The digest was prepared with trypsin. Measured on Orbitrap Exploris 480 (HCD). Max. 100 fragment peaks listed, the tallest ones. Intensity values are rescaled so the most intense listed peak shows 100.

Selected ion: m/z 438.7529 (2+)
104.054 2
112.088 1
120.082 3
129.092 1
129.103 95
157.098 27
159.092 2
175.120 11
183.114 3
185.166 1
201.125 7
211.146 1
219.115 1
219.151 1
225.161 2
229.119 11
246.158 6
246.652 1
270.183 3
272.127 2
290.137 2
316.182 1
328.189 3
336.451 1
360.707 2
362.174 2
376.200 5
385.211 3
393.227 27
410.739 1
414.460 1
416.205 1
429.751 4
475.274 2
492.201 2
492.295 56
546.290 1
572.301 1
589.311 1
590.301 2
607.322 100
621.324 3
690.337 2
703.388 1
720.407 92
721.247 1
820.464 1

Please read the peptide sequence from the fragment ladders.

Charge 2+ and m/z 438.7529 put the neutral mass of the precursor at 875.491 Da.

For the y series, read from the C-terminus and start from water plus a proton (19.018):
y1 175.120: +156.102 = R
y2 246.158: +71.038 = A
y3 393.227: +147.069 = F
y4 492.295: +99.068 = V
y5 607.322: +115.027 = D
y6 720.407: +113.085 = L/I
Last y ion to MH+: 156.09 = a gap that may be R, or G + V (this step gives no order)

Here is the b series, read from the N-terminus and starting from a proton (1.007):
b? 157.098: +156.091 = a gap that may be R, or G + V (this step gives no order)
b? 270.183: +113.085 = L/I
b? 385.211: +115.028 = D

Result: [156.091 Da]LDVFAR, incomplete where a mass is shown. I and L are not distinguished.

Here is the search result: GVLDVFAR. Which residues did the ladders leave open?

Gap 156.091 -> GV (156.090)
Peptide mass: 875.487 Da (calculated).

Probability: 99%
Assigned peaks:
  175.12 y1
  246.16 y2
  393.23 y3
  492.30 y4
  246.65 y4^2
  607.32 y5
  720.41 y6
  360.71 y6^2
  157.10 b2
  270.18 b3
  385.21 b4
  376.20 y3-NH3
  475.27 y4-NH3
  589.31 y5-H2O
  590.30 y5-NH3
  703.39 y6-NH3
  129.10 a2
  429.75 precursor-H2O^2
  201.13 internal LD-CO
  219.12 internal FA
  229.12 internal LD
  328.19 internal VLD
  362.17 internal DVF
  112.09 imm R-NH3
  120.08 imm F